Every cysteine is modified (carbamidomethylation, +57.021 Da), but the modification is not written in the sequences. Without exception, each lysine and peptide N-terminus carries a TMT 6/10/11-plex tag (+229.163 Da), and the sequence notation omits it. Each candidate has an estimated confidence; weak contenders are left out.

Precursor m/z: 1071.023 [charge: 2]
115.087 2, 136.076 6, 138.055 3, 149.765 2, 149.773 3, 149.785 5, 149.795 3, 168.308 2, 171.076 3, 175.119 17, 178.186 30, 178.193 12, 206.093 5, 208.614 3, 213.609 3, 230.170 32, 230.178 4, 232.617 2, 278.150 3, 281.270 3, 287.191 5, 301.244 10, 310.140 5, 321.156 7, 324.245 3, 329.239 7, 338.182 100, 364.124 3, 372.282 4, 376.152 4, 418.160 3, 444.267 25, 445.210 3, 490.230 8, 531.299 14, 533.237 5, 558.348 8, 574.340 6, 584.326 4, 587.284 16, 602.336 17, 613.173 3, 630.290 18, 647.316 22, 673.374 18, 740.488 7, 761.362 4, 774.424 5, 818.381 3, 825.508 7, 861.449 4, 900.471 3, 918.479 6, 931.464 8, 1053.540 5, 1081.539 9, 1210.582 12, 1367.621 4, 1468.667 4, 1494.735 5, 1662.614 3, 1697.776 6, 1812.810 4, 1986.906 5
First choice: VDSAATSGYEIGNPPDYR, probability 0.99
Modifications: only the fixed ones; Formula: C90[13C]4H142N23[15N]O33; Intensity explained: 70%; Protein: Low molecular weight phosphotyrosine protein phosphatase (ACP1, P24666); Species: Homo sapiens; Residues whose order the peaks leave open: P14-D16
Matched peaks: 175.119 y1 | 338.182 y2 | 647.316 y5 | 761.362 y6 | 818.381 y7 | 931.464 y8 | 1367.621 y12 | 1468.667 y13 | 1697.776 y16 | 1812.810 y17 | 329.239 b1 | 444.267 b2 | 531.299 b3 | 602.336 b4 | 673.374 b5 | 774.424 b6 | 861.449 b7 | 918.479 b8 | 1081.539 b9 | 1210.582 b10 | 1494.735 b13 | 321.156 y2-17 | 533.237 y4-17 | 630.290 y5-17 | 584.326 b4-18 | 900.471 b8-18 | 301.244 a1 | 574.340 a4 | 1053.540 a9 | 310.140 PPD internal | 376.152 PDY internal | 136.076 Imm-Y | 230.170 cleaved tag

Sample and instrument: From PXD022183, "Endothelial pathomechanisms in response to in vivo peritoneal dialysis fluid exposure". The sample was taken from Homo sapiens. The protease used was trypsin. Setup: Q Exactive, HCD.